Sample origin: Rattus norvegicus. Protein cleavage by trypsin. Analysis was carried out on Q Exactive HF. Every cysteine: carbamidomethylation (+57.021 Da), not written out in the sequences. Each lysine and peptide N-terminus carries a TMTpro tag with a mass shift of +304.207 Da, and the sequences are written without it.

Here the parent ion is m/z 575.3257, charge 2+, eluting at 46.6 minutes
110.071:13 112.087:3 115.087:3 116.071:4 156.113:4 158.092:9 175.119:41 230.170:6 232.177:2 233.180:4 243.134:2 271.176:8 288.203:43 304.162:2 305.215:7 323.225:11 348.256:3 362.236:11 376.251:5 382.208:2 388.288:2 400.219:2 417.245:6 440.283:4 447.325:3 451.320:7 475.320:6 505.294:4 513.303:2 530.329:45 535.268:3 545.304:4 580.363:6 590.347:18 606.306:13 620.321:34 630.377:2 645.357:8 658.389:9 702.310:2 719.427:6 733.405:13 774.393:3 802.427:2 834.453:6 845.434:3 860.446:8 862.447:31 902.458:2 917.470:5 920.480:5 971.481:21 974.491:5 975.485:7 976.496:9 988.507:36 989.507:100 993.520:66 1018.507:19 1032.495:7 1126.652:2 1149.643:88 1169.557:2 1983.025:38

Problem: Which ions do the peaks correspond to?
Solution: 112.087 -> immonium R-NH3, 158.092 -> y1-NH3, 175.119 -> y1, 271.176 -> y2-NH3, 288.203 -> y2, 305.215 -> tag ion, 348.256 -> a1, 376.251 -> b1, 400.219 -> y3-NH3, 417.245 -> y3, 505.294 -> b2, 513.303 -> y4-NH3, 530.329 -> y4, 620.321 -> b3, 645.357 -> y5, 733.405 -> b4, 774.393 -> y6, 834.453 -> a5, 862.447 -> b5, 1149.643 -> precursor

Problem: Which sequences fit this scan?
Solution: AEDLELR (0.99)